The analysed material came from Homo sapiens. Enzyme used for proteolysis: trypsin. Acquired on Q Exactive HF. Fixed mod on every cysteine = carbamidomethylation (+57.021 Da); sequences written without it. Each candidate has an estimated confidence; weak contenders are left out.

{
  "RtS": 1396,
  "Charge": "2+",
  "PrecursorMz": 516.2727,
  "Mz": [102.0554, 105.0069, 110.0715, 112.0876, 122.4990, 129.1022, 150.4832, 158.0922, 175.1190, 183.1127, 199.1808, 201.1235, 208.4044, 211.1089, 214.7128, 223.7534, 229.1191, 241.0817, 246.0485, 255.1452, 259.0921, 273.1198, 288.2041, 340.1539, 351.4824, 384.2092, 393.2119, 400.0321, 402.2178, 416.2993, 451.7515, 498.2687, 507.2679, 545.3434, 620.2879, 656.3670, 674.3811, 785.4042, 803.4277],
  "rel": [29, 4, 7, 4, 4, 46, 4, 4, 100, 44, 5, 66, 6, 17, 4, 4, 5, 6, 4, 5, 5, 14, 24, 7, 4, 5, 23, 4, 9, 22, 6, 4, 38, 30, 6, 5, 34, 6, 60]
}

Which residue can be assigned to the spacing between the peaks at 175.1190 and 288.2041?
Gap 113.0851: leucine or isoleucine (L/I), residue mass 113.0841.

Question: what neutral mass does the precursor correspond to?
Neutral mass = 2 × (m/z − 1.00728) = 1030.531 Da.

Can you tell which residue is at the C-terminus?
R (arginine).

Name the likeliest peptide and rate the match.
EVEEEKLR - very strong

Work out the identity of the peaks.
a1	102.0554
imm(R-NH3)	112.0876
y1-NH3	158.0922
y1	175.1190
a2	201.1235
b2-H2O	211.1089
b2	229.1191
EE-H2O internal	241.0817
EE internal	259.0921
y2	288.2041
b3-H2O	340.1539
y6-H2O²⁺	393.2119
y6²⁺	402.2178
y3	416.2993
y7²⁺	451.7515
precursor-H2O²⁺	507.2679
y4	545.3434
y5	674.3811
y6	803.4277

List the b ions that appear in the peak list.
b2.